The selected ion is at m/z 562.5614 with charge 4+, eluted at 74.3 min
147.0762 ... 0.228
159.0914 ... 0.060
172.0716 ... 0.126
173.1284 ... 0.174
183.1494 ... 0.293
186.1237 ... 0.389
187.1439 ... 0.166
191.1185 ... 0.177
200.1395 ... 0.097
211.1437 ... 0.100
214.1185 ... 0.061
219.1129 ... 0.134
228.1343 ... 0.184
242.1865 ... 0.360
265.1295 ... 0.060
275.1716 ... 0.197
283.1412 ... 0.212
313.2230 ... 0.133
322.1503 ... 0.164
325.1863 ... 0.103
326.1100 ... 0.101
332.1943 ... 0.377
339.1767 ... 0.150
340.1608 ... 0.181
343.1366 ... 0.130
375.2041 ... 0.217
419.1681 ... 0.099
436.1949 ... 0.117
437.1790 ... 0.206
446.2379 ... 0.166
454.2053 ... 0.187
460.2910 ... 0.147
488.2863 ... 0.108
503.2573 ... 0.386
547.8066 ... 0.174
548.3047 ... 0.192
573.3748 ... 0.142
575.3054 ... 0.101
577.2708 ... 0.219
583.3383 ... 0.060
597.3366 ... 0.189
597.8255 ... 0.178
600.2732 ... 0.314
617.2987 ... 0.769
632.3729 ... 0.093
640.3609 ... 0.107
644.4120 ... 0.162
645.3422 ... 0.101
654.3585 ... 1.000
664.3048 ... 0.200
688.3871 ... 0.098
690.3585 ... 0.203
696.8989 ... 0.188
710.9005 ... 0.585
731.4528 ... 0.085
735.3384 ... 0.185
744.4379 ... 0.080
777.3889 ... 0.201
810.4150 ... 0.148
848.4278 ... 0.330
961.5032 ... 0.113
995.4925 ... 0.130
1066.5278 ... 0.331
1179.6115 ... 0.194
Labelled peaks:
b12++	654.36
y6	617.30
b13++	710.90
int GK	186.12
y5	503.26
y3	332.19
b2	242.19
y6-NH3	600.27
int LP-CO	183.15
y1	147.08
int PEHVN	577.27
int PEHVNL	690.36
y2	275.17
b10++ iso1	548.30
b11++	597.34
int NL	228.13
int AF-CO	191.12
b10++	547.81
y4	446.24
b6	644.41
y8-NH3	810.42
b4	460.29
b5	573.37
int AF	219.11
b3	313.22
int NGNG	343.14
int NG	172.07
int NLP	325.19
int LP	211.14
int KA	200.14
int VN	214.12
Assignment: LKAFLASPEHVNLPINGNGKQ, very high, 99%
Modified residues: none
Elemental formula: C101H163N29O29
Mass error: -0.3 ppm
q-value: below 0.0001
From protein: Glutathione S-transferase (LOC100053249, F6VSN2)
Organism: Equus caballus
Order not shown by the fragments: L1-K2, S7-H10, P14-I15

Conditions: Taxonomy: Equus caballus. The study examines systemic proteome changes in early equine pregnancy by comparing blood plasma from pregnant and non-pregnant Thoroughbred mares at day 14 after ovulation. Plasma results were aligned with proteomes of uterine fluid (histotroph) and conceptus yolk sac fluid from 14-day pregnant mares. Proteolytic enzyme: trypsin. Fragmentation mode: HCD.